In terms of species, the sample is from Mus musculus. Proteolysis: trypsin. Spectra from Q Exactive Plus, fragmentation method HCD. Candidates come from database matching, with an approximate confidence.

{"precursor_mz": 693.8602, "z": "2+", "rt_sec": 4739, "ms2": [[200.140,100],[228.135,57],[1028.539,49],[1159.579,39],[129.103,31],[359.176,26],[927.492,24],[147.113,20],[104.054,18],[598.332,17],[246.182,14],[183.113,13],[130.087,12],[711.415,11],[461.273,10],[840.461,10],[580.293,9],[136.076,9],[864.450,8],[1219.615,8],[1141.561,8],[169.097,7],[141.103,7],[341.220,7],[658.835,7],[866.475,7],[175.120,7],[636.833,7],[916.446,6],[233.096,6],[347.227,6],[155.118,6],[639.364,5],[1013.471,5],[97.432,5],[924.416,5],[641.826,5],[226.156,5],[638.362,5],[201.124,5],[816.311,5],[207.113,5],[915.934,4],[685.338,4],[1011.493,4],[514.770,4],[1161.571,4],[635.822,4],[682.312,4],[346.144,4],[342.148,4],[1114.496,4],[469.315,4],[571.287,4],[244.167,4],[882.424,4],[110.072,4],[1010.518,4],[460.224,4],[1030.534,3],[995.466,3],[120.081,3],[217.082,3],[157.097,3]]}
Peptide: NLMTSEIHNTVK
Match confidence: 0.99
Formula: C58H99N17O20S; Monoisotopic mass: 1385.6973 Da; Precursor error: +6.2 ppm; Bonds covered: 11 of 11; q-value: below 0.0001; Taxon: Mus musculus; Measured neutral mass: 1385.706 Da; Order not shown by the fragments: none
Fragment matches: y1 (147.113); y2 (246.182); y3 (347.227); y4 (461.273); y5 (598.332); y6 (711.415); y7 (840.461); y8 (927.492); y9 (1028.539); y9++ (514.770); y10 (1159.579); y10++ (580.293); y11++ (636.833); b2 (228.135); b3 (359.176); b4 (460.224); y1-H2O (129.103); y1-NH3 (130.087); y10-H2O (1141.561); y10-H2O++ (571.287); b3-NH3 (342.148); a2 (200.140); p-NH3++ (685.338); int(TV-H2O) (183.113); int(TV) (201.124); int(SE) (217.082); int(MT) (233.096); immonium M (104.054); immonium H (110.072)